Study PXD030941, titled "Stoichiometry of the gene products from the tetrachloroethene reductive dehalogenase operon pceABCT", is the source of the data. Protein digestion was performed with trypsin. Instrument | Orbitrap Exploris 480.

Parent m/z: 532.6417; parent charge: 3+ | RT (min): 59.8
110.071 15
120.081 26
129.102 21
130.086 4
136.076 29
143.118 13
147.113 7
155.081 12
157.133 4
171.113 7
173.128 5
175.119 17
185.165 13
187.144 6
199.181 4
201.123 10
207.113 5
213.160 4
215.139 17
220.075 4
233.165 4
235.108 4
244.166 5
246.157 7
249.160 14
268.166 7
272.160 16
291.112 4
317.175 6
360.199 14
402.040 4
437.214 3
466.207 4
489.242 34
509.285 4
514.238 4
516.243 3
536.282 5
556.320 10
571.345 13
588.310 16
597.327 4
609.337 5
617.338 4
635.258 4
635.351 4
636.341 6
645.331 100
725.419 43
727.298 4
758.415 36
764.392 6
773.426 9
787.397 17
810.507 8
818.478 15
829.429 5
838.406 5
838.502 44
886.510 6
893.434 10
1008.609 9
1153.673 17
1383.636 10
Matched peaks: 645.331 y(6); 838.502 b(8); 725.419 b(7); 758.415 y(7); 489.242 y(4); 175.119 y(1); 588.310 y(5); 360.199 y(3); 571.345 b(5); 155.081 internal PG; 201.123 internal IS; 1008.609 b(10); 810.507 a(8); 268.166 internal PGI; 173.128 internal IS-CO
Best hit: KISLEPGILGVEANR
Assignment confidence: 99%
Alternative assignments: none in contention
Modifications: none
Chemical formula: C70H122N20O22
Theoretical neutral mass: 1594.9043 Da
Mass error: -0.6 ppm
Share of listed intensity explained: 48%
Backbone bonds with an ion: 8 of 14
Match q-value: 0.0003
Observed mass: 1594.903 Da
Residues the ladder does not order: K1-E5, P6-G7, A13-N14
Probable co-eluting peptide: GIEEVVFDR (2+, m/z 532.27): 171.113 b(2); 437.214 y(3); 536.282 y(4); 635.351 y(5); 764.392 y(6); 893.434 y(7)